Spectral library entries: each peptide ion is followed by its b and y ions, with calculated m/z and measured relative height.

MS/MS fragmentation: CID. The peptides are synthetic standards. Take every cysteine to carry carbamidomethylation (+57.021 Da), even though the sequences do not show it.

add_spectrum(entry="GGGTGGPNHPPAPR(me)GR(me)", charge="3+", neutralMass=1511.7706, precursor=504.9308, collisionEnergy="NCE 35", mzs=[172.072, 208.640, 257.166, 273.119, 292.685, 330.141, 341.211, 387.162, 389.738, 458.267, 484.215, 515.289, 563.815, 584.363, 592.326, 598.258, 620.837, 662.829, 671.360, 681.415, 699.871, 735.317, 778.468], intensities=[1, 1, 1, 6, 3, 2, 7, 1, 100, 16, 17, 3, 53, 3, 30, 1, 60, 2, 6, 1, 4, 16, 2], ion=["b_3+", "y_3++", "y_4++", "b_4+", "y_5++", "b_5+", "y_6++", "b_6+", "y_7++", "y_8++", "b_7+", "y_9++", "y_10++", "y_5+", "y_11++", "b_8+", "y_12++", "b_15++", "y_13++", "y_6+", "y_14++", "b_9+", "y_7+"])

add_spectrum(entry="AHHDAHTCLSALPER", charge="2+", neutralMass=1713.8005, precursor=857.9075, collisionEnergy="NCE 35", mzs=[346.162, 401.214, 461.189, 514.298, 532.226, 585.336, 627.817, 669.285, 672.367, 685.330, 753.860, 770.333, 770.852, 785.452, 822.389, 930.364, 945.482, 1043.448, 1046.530, 1130.480, 1183.589, 1201.517, 1254.626, 1314.601, 1369.653, 1506.712, 1540.696], intensities=[2, 14, 7, 6, 5, 3, 2, 6, 7, 3, 100, 2, 1, 4, 7, 1, 9, 4, 16, 1, 19, 3, 19, 17, 14, 6, 3], ion=["b_3+", "y_3+", "b_4+", "y_4+", "b_5+", "y_5+", "y_11++", "b_6+", "y_6+", "y_12++", "y_13++", "b_7+", "b_14++", "y_7+", "y_14++", "b_8+", "y_8+", "b_9+", "y_9+", "b_10+", "y_10+", "b_11+", "y_11+", "b_12+", "y_12+", "y_13+", "b_14+"])

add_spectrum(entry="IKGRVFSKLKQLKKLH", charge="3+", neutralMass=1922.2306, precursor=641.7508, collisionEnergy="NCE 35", mzs=[242.186, 269.161, 383.750, 397.256, 447.798, 455.309, 458.790, 504.340, 515.332, 525.351, 554.377, 568.387, 579.380, 611.903, 685.438, 699.951, 701.446, 734.972, 763.998, 766.493, 788.478, 813.022, 828.046, 841.533, 884.588, 894.588, 905.581, 916.573, 1007.672, 1029.657, 1157.752], intensities=[2, 6, 2, 8, 8, 4, 3, 9, 19, 9, 4, 4, 22, 4, 2, 18, 2, 4, 28, 11, 4, 2, 27, 8, 100, 12, 3, 8, 2, 11, 2], ion=["b_2+", "y_2+", "y_6++", "y_3+", "y_7++", "b_4+", "b_8++", "y_8++", "b_9++", "y_4+", "b_5+", "y_9++", "b_10++", "y_10++", "y_11++", "b_12++", "b_6+", "y_12++", "b_13++", "y_6+", "b_7+", "y_13++", "b_14++", "y_14++", "b_15++", "y_7+", "y_15++", "b_8+", "y_8+", "b_9+", "b_10+"])

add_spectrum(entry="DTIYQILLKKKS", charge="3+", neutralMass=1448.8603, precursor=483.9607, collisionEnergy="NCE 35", mzs=[217.082, 302.213, 330.166, 358.755, 362.240, 415.297, 560.858, 603.419, 608.869, 617.400, 672.916, 716.503], intensities=[10, 2, 2, 2, 1, 2, 100, 2, 5, 85, 4, 1], ion=["b_2+", "y_5++", "b_3+", "y_6++", "y_3+", "y_7++", "y_9++", "y_5+", "b_10++", "y_10++", "b_11++", "y_6+"])

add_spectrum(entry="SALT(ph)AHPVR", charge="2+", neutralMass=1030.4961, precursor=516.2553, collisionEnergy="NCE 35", mzs=[159.076, 175.119, 254.653, 272.160, 274.187, 290.172, 371.240, 379.665, 380.679, 429.199, 437.221, 453.174, 472.739, 508.299, 524.212, 579.336, 661.271, 758.323, 760.350, 857.392, 873.434], intensities=[2, 11, 2, 19, 2, 3, 100, 1, 15, 97, 18, 5, 9, 70, 2, 36, 45, 2, 14, 7, 4], ion=["b_2+", "y_1+", "y_4++", "b_3+", "y_2+", "y_5++", "y_3+", "b_7++", "y_6++", "b_8++", "y_7++", "b_4+", "y_8++", "y_4+", "b_5+", "y_5+", "b_6+", "b_7+", "y_6+", "b_8+", "y_7+"])

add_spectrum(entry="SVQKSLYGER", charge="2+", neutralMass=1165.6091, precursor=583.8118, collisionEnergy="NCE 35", mzs=[175.119, 187.108, 304.162, 315.166, 361.183, 362.685, 426.732, 432.235, 443.261, 490.762, 524.246, 530.293, 540.296, 637.330, 643.377, 724.362, 806.441, 852.457, 980.516, 992.505], intensities=[3, 6, 2, 11, 13, 1, 6, 2, 5, 27, 19, 8, 5, 23, 5, 100, 6, 51, 20, 7], ion=["y_1+", "b_2+", "y_2+", "b_3+", "y_3+", "y_6++", "y_7++", "b_8++", "b_4+", "y_8++", "y_4+", "b_5+", "y_9++", "y_5+", "b_6+", "y_6+", "b_7+", "y_7+", "y_8+", "b_9+"])

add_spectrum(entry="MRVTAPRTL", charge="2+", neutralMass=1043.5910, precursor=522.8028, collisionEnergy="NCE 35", mzs=[233.150, 243.655, 288.149, 328.681, 387.217, 389.251, 406.732, 457.283, 486.303, 488.265, 557.341, 559.302, 656.355, 658.388, 757.457], intensities=[8, 3, 35, 3, 6, 3, 94, 34, 34, 9, 23, 57, 3, 61, 100], ion=["y_2+", "y_4++", "b_2+", "b_6++", "b_3+", "y_3+", "b_7++", "y_8++", "y_4+", "b_4+", "y_5+", "b_5+", "b_6+", "y_6+", "y_7+"])

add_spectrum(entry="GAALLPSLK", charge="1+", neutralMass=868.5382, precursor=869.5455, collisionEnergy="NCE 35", mzs=[260.197, 313.187, 347.229, 426.271, 444.282, 523.324, 557.366, 610.356, 670.450, 723.440, 741.487, 812.524], intensities=[1, 4, 3, 24, 100, 2, 14, 12, 10, 16, 8, 4], ion=["y_2+", "b_4+", "y_3+", "b_5+", "y_4+", "b_6+", "y_5+", "b_7+", "y_6+", "b_8+", "y_7+", "y_8+"])

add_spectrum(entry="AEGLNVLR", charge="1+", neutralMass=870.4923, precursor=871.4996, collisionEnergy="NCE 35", mzs=[387.271, 485.235, 501.314, 584.304, 614.398, 671.420, 697.388, 800.462], intensities=[2, 2, 4, 7, 2, 100, 3, 3], ion=["y_3+", "b_5+", "y_4+", "b_6+", "y_5+", "y_6+", "b_7+", "y_7+"])

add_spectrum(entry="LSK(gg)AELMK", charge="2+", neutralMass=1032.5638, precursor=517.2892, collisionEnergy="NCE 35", mzs=[147.113, 201.123, 257.653, 260.644, 278.153, 322.174, 378.716, 391.237, 417.231, 443.261, 444.236, 460.747, 591.317, 643.341, 756.425, 833.455, 887.466, 920.487], intensities=[2, 7, 2, 6, 11, 2, 17, 14, 38, 16, 7, 100, 41, 9, 14, 26, 19, 13], ion=["y_1+", "b_2+", "b_4++", "y_4++", "y_2+", "b_5++", "b_6++", "y_3+", "y_6++", "b_3+", "b_7++", "y_7++", "y_5+", "b_5+", "b_6+", "y_6+", "b_7+", "y_7+"])

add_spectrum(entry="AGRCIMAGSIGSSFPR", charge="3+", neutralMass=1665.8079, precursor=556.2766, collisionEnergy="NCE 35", mzs=[175.119, 272.172, 345.165, 380.683, 382.208, 409.194, 419.240, 425.725, 445.198, 452.710, 454.235, 489.754, 506.272, 509.252, 537.763, 581.279, 593.304, 611.816, 624.795, 650.326, 689.322, 691.831, 698.329, 746.855, 760.359, 763.410, 817.381, 850.442, 904.413, 907.463, 978.500], intensities=[2, 9, 5, 6, 7, 4, 19, 2, 6, 12, 5, 14, 14, 35, 12, 8, 25, 1, 20, 100, 14, 2, 7, 3, 6, 7, 3, 2, 8, 3, 1], ion=["y_1+", "y_2+", "b_6++", "b_7++", "y_7++", "b_8++", "y_3+", "y_8++", "b_4+", "b_9++", "y_9++", "y_10++", "y_4+", "b_10++", "b_11++", "b_12++", "y_5+", "y_12++", "b_13++", "y_6+", "b_6+", "y_13++", "b_14++", "b_15++", "b_7+", "y_7+", "b_8+", "y_8+", "b_9+", "y_9+", "y_10+"])